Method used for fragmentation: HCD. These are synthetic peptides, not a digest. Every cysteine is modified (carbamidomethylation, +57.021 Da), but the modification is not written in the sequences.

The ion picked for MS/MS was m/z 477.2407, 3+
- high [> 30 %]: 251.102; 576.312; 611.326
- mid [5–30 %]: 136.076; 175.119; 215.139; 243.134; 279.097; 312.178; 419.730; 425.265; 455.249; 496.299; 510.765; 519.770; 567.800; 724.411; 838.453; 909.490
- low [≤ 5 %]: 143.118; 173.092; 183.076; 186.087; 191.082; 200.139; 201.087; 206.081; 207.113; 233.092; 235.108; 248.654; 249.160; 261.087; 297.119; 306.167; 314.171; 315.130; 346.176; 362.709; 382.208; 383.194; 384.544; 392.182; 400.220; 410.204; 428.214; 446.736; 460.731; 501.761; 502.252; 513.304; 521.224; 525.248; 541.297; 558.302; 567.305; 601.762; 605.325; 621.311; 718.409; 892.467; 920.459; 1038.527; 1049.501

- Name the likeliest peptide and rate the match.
  DYLEANIDAIHR (confident)

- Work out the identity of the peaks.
  175.119: y(1), 312.178: y(2), 425.265: y(3), 496.299: y(4), 248.654: y(4)++, 611.326: y(5), 306.167: y(5)++, 724.411: y(6), 362.709: y(6)++, 838.453: y(7), 419.730: y(7)++, 909.490: y(8), 455.249: y(8)++, 1038.527: y(9), 519.770: y(9)++, 576.312: y(10)++, 384.544: y(10)+++, 279.097: b(2), 392.182: b(3), 521.224: b(4), 892.467: y(8)-NH3, 446.736: y(8)-NH3++, 510.765: y(9)-H2O++, 567.305: y(10)-H2O++, 567.800: y(10)-NH3++, 261.087: b(2)-H2O, 251.102: a(2), 173.092: internal EA-CO, 183.076: internal EA-H2O, 186.087: internal AN, 201.087: internal EA, 215.139: internal LE-CO, 243.134: internal LE, 297.119: internal EAN-H2O, 314.171: internal LEA, 315.130: internal EAN, 428.214: internal LEAN, 136.076: imm(Y)